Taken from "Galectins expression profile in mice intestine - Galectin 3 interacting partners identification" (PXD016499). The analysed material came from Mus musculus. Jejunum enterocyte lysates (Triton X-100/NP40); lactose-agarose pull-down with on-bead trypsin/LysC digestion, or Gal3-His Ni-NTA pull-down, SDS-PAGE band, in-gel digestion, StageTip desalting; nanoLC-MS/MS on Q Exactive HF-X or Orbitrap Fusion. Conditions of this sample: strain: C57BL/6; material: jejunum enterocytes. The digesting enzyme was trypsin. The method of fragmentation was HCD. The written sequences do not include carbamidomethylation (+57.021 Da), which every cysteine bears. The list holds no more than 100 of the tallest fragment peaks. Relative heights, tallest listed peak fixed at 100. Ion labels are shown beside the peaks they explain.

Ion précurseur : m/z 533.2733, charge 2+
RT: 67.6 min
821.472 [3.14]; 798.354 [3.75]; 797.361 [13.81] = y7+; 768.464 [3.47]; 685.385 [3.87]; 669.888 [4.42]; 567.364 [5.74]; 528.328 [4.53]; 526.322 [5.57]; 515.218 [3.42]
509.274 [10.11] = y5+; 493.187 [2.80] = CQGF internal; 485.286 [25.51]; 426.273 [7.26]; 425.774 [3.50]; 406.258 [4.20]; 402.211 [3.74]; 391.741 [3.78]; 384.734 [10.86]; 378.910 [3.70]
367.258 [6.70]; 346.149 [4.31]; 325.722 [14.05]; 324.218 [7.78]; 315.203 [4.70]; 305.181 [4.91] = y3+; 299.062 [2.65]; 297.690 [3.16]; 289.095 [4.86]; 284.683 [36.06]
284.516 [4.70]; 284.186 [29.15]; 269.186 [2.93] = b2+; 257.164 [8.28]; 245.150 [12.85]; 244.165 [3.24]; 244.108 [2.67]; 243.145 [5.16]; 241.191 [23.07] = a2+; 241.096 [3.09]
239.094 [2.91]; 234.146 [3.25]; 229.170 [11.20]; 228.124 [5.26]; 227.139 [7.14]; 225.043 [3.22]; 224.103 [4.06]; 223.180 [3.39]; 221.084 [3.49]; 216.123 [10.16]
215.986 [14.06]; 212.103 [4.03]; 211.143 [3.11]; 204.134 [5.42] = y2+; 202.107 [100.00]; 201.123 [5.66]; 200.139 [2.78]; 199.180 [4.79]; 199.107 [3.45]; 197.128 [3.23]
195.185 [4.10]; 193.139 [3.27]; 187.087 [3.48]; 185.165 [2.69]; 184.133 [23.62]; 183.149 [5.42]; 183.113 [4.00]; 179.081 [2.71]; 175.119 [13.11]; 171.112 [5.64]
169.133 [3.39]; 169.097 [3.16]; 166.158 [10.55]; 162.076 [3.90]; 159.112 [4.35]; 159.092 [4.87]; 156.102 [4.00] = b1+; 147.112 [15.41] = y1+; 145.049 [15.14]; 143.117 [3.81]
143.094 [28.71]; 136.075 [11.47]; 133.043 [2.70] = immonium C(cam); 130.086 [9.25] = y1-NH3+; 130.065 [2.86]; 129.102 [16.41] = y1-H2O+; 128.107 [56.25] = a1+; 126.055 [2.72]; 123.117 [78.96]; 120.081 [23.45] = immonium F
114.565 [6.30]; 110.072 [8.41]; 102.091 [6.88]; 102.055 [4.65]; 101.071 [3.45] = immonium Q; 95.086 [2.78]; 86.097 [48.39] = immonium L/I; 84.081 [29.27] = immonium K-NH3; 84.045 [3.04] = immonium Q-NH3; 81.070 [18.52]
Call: (+42.01)-IICQGFTGK 65%